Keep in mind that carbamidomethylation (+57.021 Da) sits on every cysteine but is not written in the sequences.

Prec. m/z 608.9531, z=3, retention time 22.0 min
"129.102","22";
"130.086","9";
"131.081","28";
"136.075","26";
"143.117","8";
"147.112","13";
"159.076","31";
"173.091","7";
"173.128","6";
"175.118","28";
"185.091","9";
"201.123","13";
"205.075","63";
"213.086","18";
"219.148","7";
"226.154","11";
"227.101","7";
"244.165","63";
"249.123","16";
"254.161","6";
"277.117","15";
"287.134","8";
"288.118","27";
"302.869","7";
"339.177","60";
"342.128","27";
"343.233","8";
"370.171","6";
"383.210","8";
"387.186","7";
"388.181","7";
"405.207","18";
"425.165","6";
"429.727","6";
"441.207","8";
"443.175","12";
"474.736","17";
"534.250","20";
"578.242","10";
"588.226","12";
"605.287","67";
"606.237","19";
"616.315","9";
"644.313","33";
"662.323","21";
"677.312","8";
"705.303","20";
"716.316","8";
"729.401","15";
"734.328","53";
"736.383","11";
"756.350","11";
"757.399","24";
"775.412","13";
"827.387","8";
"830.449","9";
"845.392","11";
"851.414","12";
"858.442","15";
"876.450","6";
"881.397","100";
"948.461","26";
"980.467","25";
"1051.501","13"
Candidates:
  SAEVTAGSAAVFEAETER (90%)
Formula: C76H121N21O31
Theoretical neutral mass: 1823.8537 Da
Share of listed intensity explained: 39%
Marked peaks:
| m/z | ion |
|---|---|
| 175.118 | y(1) |
| 405.207 | y(3) |
| 534.250 | y(4) |
| 605.287 | y(5) |
| 734.328 | y(6) |
| 881.397 | y(7) |
| 980.467 | y(8) |
| 1051.501 | y(9) |
| 159.076 | b(2) |
| 288.118 | b(3) |
| 387.186 | b(4) |
| 845.392 | b(10) |
| 287.134 | y(2)-NH3 |
| 388.181 | y(3)-NH3 |
| 716.316 | y(6)-H2O |
| 756.350 | b(9)-H2O |
| 827.387 | b(10)-H2O |
| 131.081 | a(2) |

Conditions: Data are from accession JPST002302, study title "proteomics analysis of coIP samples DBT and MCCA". The sample analysed here came from Mus musculus. Recorded for this sample: treatment: anti-DBT antibody pull-down. Proteolytic enzyme: trypsin. Mass spectrometer Q Exactive, fragmentation HCD.